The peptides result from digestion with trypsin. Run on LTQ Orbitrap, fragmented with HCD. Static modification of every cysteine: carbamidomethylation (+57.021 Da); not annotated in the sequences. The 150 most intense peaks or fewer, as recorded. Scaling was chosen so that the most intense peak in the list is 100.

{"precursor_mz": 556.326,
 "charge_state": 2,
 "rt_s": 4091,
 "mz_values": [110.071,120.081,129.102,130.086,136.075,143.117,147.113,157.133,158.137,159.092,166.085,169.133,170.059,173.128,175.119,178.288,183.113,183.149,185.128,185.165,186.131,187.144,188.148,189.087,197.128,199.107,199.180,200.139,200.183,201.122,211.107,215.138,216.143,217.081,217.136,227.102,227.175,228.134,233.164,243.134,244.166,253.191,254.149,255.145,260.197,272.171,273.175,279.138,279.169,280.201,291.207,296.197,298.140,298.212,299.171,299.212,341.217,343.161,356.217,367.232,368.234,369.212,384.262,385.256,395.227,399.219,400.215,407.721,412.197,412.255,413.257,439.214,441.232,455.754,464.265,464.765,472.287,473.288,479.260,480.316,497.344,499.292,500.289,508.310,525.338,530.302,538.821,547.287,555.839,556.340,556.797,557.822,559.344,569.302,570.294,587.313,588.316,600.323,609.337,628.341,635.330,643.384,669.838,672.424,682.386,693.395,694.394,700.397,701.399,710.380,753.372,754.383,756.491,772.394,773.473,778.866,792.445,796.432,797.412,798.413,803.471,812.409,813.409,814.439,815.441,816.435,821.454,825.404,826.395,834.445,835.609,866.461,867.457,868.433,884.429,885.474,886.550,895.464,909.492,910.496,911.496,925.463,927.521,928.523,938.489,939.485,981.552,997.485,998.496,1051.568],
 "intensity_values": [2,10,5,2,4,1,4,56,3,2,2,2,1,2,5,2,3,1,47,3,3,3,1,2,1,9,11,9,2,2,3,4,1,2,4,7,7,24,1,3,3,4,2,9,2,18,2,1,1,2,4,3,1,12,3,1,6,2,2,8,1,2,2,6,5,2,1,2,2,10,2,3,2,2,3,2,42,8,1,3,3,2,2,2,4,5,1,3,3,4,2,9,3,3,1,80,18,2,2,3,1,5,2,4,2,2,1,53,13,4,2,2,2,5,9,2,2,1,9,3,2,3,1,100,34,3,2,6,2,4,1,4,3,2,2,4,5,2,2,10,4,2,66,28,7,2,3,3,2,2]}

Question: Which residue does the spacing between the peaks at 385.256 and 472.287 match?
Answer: The difference is 87.031, which corresponds to serine (S), residue mass 87.032.

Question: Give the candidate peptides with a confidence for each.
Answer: ALLNIDSLPR
P(correct): 0.99

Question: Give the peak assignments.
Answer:
157.133 a2
158.137 a2 isotope
173.128 internal SL-CO
175.119 y1
183.113 internal SL-H2O
185.128 b2
186.131 b2 isotope
199.180 internal LL-CO
200.139 internal LN-CO
200.183 internal LL-CO isotope
201.122 internal SL
227.175 internal LL
228.134 internal LN
255.145 y2-NH3
272.171 y2
273.175 y2 isotope
280.201 b3-H2O
298.212 b3
299.212 b3 isotope
341.217 internal LLN
343.161 internal NID
384.262 a4
385.256 y3
395.227 b4-NH3
407.721 y7++
412.255 b4
413.257 b4 isotope
455.754 y8-NH3++
464.265 y8++
464.765 y8++ isotope
472.287 y4
473.288 y4 isotope
497.344 a5
508.310 b5-NH3
525.338 b5
569.302 y5-H2O
587.313 y5
588.316 y5 isotope
682.386 y6-H2O
700.397 y6
701.399 y6 isotope
796.432 y7-H2O
797.412 y7-NH3
798.413 y7-NH3 isotope
814.439 y7
815.441 y7 isotope
910.496 y8-NH3
911.496 y8-NH3 isotope
927.521 y8
928.523 y8 isotope

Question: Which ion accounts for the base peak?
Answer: Peak at m/z 814.439, assigned y7: the last 7 residues (NIDSLPR), charge 1+.

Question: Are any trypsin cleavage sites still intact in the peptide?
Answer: It has none.